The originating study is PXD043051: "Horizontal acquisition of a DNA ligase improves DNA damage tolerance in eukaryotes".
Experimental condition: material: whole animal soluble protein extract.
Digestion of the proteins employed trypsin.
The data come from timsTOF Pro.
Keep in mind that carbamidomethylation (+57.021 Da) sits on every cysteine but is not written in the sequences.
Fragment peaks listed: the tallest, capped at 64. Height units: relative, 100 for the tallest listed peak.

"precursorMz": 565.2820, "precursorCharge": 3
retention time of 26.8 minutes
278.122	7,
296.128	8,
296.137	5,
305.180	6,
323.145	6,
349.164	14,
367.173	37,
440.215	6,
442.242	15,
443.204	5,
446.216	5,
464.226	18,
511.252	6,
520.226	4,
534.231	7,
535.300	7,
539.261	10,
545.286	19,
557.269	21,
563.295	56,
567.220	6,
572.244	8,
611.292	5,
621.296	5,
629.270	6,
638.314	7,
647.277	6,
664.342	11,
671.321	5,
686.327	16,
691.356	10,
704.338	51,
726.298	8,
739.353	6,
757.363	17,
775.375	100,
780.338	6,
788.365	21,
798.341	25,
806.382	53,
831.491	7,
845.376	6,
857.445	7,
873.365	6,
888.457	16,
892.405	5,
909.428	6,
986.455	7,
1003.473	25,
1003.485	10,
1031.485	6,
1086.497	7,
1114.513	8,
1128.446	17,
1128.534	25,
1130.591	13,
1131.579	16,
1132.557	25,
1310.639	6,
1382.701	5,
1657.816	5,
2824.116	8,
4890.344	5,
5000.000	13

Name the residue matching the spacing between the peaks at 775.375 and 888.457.
Between the peaks lies a gap of 113.082, matching leucine or isoleucine (L/I), for which the residue mass is 113.084.

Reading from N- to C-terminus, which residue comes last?
K, lysine.

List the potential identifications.
GHTAPVQDIAFDHTGK (95%)

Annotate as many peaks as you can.
y(7) (775.375) | b(6) (563.295) | b(8) (806.382) | y(6) (704.338) | b(4) (367.173) | b(8)-H2O (788.365) | y(5) (557.269) | b(6)-H2O (545.286) | b(5) (464.226) | y(7)-H2O (757.363) | y(8) (888.457) | y(6)-H2O (686.327) | y(4) (442.242) | b(4)-H2O (349.164) | y(12)(2+) (664.342) | b(7) (691.356) | y(9) (1003.485) | y(5)-H2O (539.261) | y(10)-NH3 (1114.513) | a(6) (535.300) | b(3)-H2O (278.122) | y(9)-NH3 (986.455) | y(3) (305.180) | int PVQD (440.215) | y(12)-NH3 (1310.639) | b(3) (296.137) | b(5)-H2O (446.216)